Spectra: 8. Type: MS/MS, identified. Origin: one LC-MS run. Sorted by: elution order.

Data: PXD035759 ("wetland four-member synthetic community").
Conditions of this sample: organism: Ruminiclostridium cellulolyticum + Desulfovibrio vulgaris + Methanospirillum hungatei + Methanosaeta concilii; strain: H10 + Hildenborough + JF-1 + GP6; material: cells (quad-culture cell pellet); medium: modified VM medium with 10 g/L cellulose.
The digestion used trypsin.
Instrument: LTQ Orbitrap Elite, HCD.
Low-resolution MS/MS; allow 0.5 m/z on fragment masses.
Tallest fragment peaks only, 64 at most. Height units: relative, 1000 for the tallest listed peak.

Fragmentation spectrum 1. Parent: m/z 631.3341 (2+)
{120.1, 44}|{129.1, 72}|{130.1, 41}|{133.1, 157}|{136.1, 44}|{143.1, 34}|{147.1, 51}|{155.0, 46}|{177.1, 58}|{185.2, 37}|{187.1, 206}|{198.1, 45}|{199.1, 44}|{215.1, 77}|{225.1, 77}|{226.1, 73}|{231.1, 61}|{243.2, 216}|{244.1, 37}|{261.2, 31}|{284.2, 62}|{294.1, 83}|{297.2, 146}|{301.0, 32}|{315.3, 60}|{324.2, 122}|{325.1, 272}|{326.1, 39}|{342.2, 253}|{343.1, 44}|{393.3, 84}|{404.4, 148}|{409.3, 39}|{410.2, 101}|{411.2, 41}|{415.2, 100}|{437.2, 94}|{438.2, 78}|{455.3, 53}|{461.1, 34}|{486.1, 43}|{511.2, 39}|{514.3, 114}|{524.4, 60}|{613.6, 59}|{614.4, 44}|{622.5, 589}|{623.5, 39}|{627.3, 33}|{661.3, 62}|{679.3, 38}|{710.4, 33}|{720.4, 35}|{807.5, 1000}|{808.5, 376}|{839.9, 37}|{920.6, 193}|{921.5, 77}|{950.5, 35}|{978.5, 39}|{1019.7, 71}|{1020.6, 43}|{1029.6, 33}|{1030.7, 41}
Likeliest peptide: QNVIPGEMVFK
Probability correct: 99%
Chemical formula: C57H92N14O16S | Intensity explained: 63% | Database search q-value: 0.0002 | Species: Ruminiclostridium cellulolyticum
Marked peaks: [(807.5, "y7"), (622.5, "p-H2O++"), (808.5, "y7 M+1"), (325.1, "b3-NH3"), (342.2, "b3"), (243.2, "b2"), (920.6, "y8"), (404.4, "y7++"), (324.2, "b3-H2O"), (437.2, "b4-H2O"), (393.3, "y3"), (294.1, "y2"), (225.1, "b2-H2O"), (921.5, "y8 M+1"), (215.1, "a2"), (129.1, "y1-H2O"), (1019.7, "y9"), (455.3, "b4"), (147.1, "y1"), (120.1, "imm(F)"), (1020.6, "y9 M+1"), (720.4, "b7-H2O"), (950.5, "b9-H2O"), (710.4, "y6")]

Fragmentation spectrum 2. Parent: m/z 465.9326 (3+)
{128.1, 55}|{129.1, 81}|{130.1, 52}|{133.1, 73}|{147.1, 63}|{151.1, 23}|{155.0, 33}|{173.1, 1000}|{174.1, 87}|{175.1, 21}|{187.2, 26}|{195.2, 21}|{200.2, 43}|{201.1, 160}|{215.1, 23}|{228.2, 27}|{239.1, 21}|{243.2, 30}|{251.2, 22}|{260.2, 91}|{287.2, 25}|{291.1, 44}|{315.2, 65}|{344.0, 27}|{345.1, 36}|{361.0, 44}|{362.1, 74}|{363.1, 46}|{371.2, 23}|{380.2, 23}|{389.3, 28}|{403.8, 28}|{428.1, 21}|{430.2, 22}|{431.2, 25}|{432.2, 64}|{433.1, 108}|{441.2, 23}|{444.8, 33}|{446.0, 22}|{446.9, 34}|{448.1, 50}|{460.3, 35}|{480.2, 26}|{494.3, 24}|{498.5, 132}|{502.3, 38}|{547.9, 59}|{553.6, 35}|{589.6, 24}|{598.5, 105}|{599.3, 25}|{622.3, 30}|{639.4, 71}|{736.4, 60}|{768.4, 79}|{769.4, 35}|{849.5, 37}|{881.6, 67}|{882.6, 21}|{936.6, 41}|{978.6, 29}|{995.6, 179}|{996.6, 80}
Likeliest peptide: SITVNLEHLEIK
Probability correct: 99%
Chemical formula: C62H106N16O20 | Intensity explained: 60% | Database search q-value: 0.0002 | Species: Ruminiclostridium cellulolyticum
Marked peaks: [(173.1, "a2"), (995.6, "y8"), (201.1, "b2"), (498.5, "y8++"), (433.1, "y7-NH3++"), (598.5, "y10++"), (260.2, "y2"), (129.1, "y1-H2O"), (996.6, "y8 M+1"), (768.4, "y6"), (639.4, "y5"), (881.6, "y7"), (147.1, "y1"), (547.9, "y9++"), (502.3, "y4"), (769.4, "y6 M+1"), (243.2, "y2-NH3"), (389.3, "y3"), (441.2, "y7++"), (882.6, "y7 M+1")]

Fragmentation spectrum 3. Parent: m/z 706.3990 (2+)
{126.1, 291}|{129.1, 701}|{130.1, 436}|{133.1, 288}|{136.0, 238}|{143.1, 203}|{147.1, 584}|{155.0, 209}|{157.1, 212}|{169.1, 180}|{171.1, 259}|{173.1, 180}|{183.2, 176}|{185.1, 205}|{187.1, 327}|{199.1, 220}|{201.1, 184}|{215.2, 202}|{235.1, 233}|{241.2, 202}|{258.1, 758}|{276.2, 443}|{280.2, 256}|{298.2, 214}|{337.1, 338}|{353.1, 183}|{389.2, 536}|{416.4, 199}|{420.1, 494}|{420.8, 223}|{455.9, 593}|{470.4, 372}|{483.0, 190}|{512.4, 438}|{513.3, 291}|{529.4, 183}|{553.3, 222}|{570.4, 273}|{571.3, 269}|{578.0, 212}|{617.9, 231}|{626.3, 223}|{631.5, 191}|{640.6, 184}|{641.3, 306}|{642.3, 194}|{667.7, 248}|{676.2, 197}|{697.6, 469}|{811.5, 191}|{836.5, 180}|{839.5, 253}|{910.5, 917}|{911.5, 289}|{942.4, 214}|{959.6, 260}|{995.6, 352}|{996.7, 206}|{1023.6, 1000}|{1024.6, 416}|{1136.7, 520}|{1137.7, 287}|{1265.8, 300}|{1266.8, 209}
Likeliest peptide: TRPDGGALAAILEK
Probability correct: 99%
Chemical formula: C61H106N18O20 | Intensity explained: 53% | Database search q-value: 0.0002 | Species: Ruminiclostridium cellulolyticum
Marked peaks: [(1023.6, "b11"), (910.5, "b10"), (258.1, "b2"), (129.1, "y1-H2O"), (455.9, "b10++"), (147.1, "y1"), (389.2, "y3"), (1136.7, "b12"), (697.6, "p-H2O++"), (276.2, "y2"), (512.4, "b11++"), (1024.6, "b11 M+1"), (470.4, "b4"), (337.1, "b3-H2O"), (1265.8, "b13"), (911.5, "b10 M+1"), (1137.7, "b12 M+1"), (839.5, "b9"), (626.3, "y6-H2O"), (942.4, "y10"), (578.0, "y12++"), (1266.8, "b13 M+1"), (241.2, "b2-NH3"), (811.5, "y8-NH3 or a9"), (529.4, "y11++")]

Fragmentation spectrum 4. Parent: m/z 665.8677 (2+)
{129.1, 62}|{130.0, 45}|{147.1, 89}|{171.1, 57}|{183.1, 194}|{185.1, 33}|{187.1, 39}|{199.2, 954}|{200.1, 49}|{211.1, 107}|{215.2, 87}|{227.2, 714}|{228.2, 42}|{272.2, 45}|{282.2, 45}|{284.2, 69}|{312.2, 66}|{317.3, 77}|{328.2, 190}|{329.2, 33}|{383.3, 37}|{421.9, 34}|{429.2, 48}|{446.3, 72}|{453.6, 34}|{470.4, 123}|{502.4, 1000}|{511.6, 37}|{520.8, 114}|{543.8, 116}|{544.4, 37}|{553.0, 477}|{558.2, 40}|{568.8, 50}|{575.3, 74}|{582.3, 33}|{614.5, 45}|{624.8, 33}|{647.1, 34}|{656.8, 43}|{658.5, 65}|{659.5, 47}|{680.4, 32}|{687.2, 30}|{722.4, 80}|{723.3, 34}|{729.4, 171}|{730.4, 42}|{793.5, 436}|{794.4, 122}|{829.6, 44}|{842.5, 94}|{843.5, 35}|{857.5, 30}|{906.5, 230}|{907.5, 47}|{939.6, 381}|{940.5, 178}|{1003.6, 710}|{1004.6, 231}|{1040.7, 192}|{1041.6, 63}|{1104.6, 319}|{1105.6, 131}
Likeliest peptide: LITPIAM[+15.9949]EEGLK
Probability correct: 99%
Chemical formula: C59H103N13O19S | Intensity explained: 68% | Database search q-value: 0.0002 | Species: Ruminiclostridium cellulolyticum
Marked peaks: [(502.4, "y9++"), (199.2, "a2"), (227.2, "b2"), (1003.6, "y9"), (553.0, "y10++"), (793.5, "y7"), (1104.6, "y10"), (1004.6, "y9 M+1"), (906.5, "y8"), (328.2, "b3"), (1105.6, "y10 M+1"), (794.4, "y7 M+1"), (543.8, "y10-H2O++"), (147.1, "y1"), (722.4, "y6"), (317.3, "y3"), (575.3, "y5"), (446.3, "y4"), (129.1, "y1-H2O"), (429.2, "y4-NH3"), (907.5, "y8 M+1"), (723.3, "y6 M+1"), (857.5, "a8")]

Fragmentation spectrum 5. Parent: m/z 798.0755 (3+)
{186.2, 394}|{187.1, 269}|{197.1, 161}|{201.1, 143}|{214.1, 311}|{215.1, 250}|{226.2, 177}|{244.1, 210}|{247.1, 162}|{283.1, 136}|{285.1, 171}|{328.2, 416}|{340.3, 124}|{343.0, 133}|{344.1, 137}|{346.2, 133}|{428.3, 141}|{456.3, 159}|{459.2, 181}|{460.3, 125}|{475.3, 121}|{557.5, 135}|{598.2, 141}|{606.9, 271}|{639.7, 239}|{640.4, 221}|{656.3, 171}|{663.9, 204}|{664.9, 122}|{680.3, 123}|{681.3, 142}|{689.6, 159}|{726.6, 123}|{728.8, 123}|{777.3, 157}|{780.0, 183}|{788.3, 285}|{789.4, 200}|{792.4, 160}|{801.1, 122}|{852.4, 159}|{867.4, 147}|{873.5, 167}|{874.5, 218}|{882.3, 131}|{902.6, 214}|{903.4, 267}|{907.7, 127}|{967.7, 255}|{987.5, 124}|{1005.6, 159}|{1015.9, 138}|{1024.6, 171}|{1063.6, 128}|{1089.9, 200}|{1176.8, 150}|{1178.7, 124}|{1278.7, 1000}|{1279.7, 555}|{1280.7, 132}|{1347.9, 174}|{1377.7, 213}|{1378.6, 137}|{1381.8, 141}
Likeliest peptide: ITMIEAGADIVPDDVMFDAIKK
Probability correct: 90%
Chemical formula: C106H174N24O34S2 | Intensity explained: 33% | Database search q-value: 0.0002 | Species: Ruminiclostridium cellulolyticum
Marked peaks: [(1278.7, "y11"), (1279.7, "y11 M+1"), (328.2, "b3-H2O"), (967.7, "y18++ or b18++"), (874.5, "a9"), (1377.7, "y12"), (663.9, "b13++"), (1089.9, "y20++"), (459.2, "b4"), (689.6, "y12++"), (852.4, "y7"), (867.4, "y16++"), (1378.6, "y12 M+1"), (346.2, "b3"), (987.5, "a10")]

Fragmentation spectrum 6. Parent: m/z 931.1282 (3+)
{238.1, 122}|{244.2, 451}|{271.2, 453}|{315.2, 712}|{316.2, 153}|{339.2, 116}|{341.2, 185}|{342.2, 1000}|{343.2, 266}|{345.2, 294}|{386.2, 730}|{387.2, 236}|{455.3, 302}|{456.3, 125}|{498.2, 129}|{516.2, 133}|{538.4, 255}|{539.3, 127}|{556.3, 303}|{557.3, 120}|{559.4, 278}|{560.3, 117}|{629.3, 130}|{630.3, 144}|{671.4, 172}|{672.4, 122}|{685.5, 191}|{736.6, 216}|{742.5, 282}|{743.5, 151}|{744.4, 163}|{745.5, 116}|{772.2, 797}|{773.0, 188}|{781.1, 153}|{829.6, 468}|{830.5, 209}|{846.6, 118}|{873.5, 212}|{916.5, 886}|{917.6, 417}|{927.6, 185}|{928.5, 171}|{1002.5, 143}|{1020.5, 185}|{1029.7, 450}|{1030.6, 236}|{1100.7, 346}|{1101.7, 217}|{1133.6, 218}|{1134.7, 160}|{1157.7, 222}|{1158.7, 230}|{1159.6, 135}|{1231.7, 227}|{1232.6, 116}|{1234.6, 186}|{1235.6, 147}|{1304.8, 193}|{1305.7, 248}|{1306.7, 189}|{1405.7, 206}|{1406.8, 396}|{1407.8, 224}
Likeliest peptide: ESGLELDEFLTGPTAMAISSADAVAPAK
Probability correct: 99%
Chemical formula: C121H195N29O44S | Intensity explained: 56% | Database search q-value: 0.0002 | Species: Ruminiclostridium cellulolyticum
Marked peaks: [(916.5, "y10"), (772.2, "b15-H2O++"), (386.2, "y4"), (315.2, "y3"), (829.6, "y9"), (1029.7, "y11"), (917.6, "y10 M+1"), (1100.7, "y12"), (556.3, "y6"), (742.5, "y8"), (538.4, "y6-H2O"), (1030.6, "y11 M+1"), (1231.7, "y13"), (1133.6, "b10"), (1101.7, "y12 M+1"), (736.6, "b14-H2O++"), (873.5, "b8"), (830.5, "y9 M+1"), (1234.6, "b11"), (1020.5, "b9"), (671.4, "y7"), (744.4, "b7"), (1134.7, "b10 M+1"), (781.1, "b15++"), (743.5, "y8 M+1"), (1235.6, "b11 M+1"), (1002.5, "b9-H2O"), (516.2, "b5"), (629.3, "b6"), (498.2, "b5-H2O"), (557.3, "y6 M+1"), (846.6, "b16++"), (1232.6, "y13 M+1")]

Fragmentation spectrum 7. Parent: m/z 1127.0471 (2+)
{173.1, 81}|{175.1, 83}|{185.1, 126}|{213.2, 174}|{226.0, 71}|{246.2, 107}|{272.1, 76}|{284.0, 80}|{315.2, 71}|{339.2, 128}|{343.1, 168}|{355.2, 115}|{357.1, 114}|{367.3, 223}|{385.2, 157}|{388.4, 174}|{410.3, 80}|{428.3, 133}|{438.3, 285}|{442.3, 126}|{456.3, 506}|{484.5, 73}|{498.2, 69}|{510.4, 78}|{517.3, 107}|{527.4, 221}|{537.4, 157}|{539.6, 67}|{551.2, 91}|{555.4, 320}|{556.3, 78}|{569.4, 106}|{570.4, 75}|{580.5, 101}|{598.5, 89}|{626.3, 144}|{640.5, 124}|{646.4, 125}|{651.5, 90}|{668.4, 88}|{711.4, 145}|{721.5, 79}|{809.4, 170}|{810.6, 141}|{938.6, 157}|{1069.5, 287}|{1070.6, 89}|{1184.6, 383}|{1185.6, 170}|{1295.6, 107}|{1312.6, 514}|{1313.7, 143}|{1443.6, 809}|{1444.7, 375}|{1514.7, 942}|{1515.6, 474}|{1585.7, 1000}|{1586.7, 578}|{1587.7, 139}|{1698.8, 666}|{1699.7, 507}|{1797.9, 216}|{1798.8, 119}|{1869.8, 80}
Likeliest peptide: VLATAVIAAMQDMEYEEAAAR
Probability correct: 99%
Chemical formula: C96H157N25O33S2 | Intensity explained: 80% | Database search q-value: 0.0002 | Species: Ruminiclostridium cellulolyticum
Marked peaks: [(1585.7, "y14"), (1514.7, "y13"), (1443.6, "y12"), (1698.8, "y15"), (1586.7, "y14 M+1"), (1312.6, "y11"), (1699.7, "y15 M+1"), (456.3, "b5"), (1515.6, "y13 M+1"), (1184.6, "y10"), (555.4, "b6"), (1069.5, "y9"), (438.3, "b5-H2O"), (367.3, "b4-H2O"), (527.4, "a6"), (1797.9, "y16"), (213.2, "b2"), (388.4, "y4"), (809.4, "y7"), (1185.6, "y10 M+1"), (385.2, "b4"), (537.4, "b6-H2O"), (938.6, "y8"), (1313.7, "y11 M+1"), (810.6, "b9"), (428.3, "a5"), (185.1, "a2"), (646.4, "y6"), (640.5, "a7"), (1798.8, "y16 M+1"), (246.2, "y2"), (517.3, "y5"), (1295.6, "y11-NH3"), (651.5, "b7-NH3"), (1070.6, "y9 M+1"), (668.4, "b7"), (175.1, "y1"), (721.5, "b8-H2O"), (556.3, "b6 M+1")]

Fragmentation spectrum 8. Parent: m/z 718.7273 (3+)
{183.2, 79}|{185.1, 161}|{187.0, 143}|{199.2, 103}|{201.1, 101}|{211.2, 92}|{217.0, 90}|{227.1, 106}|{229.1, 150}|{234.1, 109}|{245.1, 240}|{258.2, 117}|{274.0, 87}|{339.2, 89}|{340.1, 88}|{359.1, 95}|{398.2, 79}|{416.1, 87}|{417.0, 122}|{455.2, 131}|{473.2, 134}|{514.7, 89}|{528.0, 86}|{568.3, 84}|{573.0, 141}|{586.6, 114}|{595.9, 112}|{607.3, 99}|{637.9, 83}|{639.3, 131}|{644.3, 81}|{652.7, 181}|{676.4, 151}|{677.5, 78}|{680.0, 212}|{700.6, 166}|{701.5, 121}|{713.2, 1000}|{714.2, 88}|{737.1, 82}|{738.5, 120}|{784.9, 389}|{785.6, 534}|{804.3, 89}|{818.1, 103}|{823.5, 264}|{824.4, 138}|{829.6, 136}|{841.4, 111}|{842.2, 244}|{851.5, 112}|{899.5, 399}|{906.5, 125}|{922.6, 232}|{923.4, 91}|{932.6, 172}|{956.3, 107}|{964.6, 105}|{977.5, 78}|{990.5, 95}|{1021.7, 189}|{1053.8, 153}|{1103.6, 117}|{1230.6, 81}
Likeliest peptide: EDIDLPIKEHLIVELYSK
Probability correct: 99%
Chemical formula: C99H160N22O31 | Intensity explained: 37% | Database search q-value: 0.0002 | Species: Ruminiclostridium cellulolyticum
Marked peaks: [(713.2, "p-H2O+++"), (784.9, "y13++"), (245.1, "b2"), (680.0, "y11++"), (652.7, "b11++"), (473.2, "b4"), (455.2, "b4-H2O"), (639.3, "y5"), (906.5, "b8-H2O"), (738.5, "y6"), (851.5, "y7"), (595.9, "b10++"), (841.4, "y14++"), (234.1, "y2"), (227.1, "b2-H2O"), (964.6, "y8"), (199.2, "y3++"), (568.3, "b5-H2O"), (1230.6, "y10")]